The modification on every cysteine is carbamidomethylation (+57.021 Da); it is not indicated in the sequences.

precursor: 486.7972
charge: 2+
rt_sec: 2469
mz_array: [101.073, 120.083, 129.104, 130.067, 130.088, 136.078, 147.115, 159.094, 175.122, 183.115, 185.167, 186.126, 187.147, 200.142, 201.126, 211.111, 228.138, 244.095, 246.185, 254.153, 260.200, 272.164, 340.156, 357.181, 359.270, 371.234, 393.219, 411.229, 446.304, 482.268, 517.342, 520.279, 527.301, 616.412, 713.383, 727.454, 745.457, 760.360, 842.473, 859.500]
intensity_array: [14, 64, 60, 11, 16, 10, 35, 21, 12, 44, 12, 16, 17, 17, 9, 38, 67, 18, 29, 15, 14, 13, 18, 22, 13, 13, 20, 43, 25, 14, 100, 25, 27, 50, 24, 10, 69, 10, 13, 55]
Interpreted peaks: 147.12 -> y1 | 246.19 -> y2 | 359.27 -> y3 | 446.30 -> y4 | 517.34 -> y5 | 616.41 -> y6 | 745.46 -> y7 | 859.50 -> y8 | 228.14 -> b2 | 357.18 -> b3 | 129.10 -> y1-H2O | 130.09 -> y1-NH3 | 842.47 -> y8-NH3 | 211.11 -> b2-NH3 | 340.16 -> b3-NH3 | 200.14 -> a2 | 183.12 -> internal SL-H2O | 201.13 -> internal SL | 244.10 -> internal NE | 254.15 -> internal ASL-H2O | 272.16 -> internal ASL | 371.23 -> internal VASL
Rank 1: LNEVASLVK - 99%
PTMs: none
Mass error: +15.1 ppm
Share of listed intensity explained: 67%
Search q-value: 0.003
Protein match: Alanine--tRNA ligase (alaS, A0A7Z8CXM3)
Location: 719-727
Precursor neutral mass: 971.580 Da
Order taken from the database: none

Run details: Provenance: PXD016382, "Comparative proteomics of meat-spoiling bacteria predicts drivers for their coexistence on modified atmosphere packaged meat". The sample: material: bacterial cells; medium: meat simulation medium; time: exponential growth phase. For digestion, trypsin was used. Instrument: Q Exactive HF-X; fragmentation: HCD.